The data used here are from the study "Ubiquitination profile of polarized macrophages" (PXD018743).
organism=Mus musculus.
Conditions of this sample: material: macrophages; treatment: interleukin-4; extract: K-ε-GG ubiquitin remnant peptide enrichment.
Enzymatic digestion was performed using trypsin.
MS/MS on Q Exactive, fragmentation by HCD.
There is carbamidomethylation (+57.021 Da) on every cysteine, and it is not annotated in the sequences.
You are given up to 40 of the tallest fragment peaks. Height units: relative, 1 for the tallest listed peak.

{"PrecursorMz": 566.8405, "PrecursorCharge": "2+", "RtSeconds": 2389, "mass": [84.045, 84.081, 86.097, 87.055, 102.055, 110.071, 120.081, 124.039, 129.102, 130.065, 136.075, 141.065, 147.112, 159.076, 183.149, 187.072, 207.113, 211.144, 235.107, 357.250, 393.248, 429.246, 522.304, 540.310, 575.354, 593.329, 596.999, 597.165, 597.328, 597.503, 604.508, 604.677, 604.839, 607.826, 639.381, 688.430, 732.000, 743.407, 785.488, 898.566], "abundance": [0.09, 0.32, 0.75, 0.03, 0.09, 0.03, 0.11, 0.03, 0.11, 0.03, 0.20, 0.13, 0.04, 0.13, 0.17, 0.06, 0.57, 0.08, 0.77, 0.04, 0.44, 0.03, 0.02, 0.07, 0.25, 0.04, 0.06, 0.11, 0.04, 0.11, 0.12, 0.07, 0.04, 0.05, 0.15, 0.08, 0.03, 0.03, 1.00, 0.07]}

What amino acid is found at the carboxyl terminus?
K (lysine).

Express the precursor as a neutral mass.
Mass (neutral) 1131.666 Da, computed as (m/z − 1.00728) × 2.

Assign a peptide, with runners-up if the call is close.
AYIPISK(gg)VK
Confidence: 98%

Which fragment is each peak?
84.081 is imm. K-NH3 | 86.097 is imm. L/I | 129.102 is y1-H2O+ | 136.075 is imm. Y | 147.112 is y1+ | 183.149 is internal IP-CO | 207.113 is a2+ | 211.144 is internal IP | 235.107 is b2+ | 393.248 is y6++ | 429.246 is internal SK(gg)V | 540.310 is b5-H2O+ | 575.354 is y4+ | 639.381 is internal PISK(gg)V | 688.430 is y5+ | 785.488 is y6+ | 898.566 is y7+

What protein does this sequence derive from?
Transmembrane glycoprotein NMB (Gpnmb, Q99P91), residues 219 to 227.

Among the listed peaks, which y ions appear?
y1, y4, y5, y6 and y7.